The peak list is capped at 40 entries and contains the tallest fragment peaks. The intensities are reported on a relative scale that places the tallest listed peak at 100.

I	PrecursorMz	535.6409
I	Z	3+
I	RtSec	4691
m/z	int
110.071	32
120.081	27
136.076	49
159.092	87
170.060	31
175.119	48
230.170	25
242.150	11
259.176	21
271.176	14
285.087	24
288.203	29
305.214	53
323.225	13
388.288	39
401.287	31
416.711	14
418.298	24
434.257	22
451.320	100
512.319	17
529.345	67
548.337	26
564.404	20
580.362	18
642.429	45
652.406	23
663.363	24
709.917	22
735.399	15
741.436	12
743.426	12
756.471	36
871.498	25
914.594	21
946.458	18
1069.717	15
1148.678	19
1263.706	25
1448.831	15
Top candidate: WDK[+304.2071]DNLQILR
Assignment confidence: 0.99
PTMs: a TMTpro tag on K3 | Elemental formula: C66[13C]7H118N18[15N]2O20 | Explained intensity: 50% | Bonds covered: 9 of 9 | Neutral mass: 1603.901 Da | Order not shown by the fragments: none
Identified fragments: y1 +R at 175.119, y2 +L at 288.203, y3 +I at 401.287, y4 +Q at 529.345, y5 +L at 642.429, y6 +N at 756.471, y7 +D at 871.498, y8++ +K[+304.2071] at 652.406, y9++ +D at 709.917, y2-NH3 at 271.176, y4-NH3 at 512.319, b4-NH3++ at 416.711, b5-NH3 at 946.458, internal LQ at 242.150, internal DK[+304.2071] at 548.337, internal DK[+304.2071]D at 663.363, imm. W at 159.092, intact tag at 305.214

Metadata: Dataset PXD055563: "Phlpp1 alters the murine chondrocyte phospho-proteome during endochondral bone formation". The sample was taken from Mus musculus. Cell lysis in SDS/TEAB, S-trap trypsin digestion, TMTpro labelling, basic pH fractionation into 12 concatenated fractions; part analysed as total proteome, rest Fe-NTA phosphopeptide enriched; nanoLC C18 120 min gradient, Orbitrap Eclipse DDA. Experimental condition: material: chondrocytes; extract: total protein (unenriched); fraction: 04. The digestion used trypsin.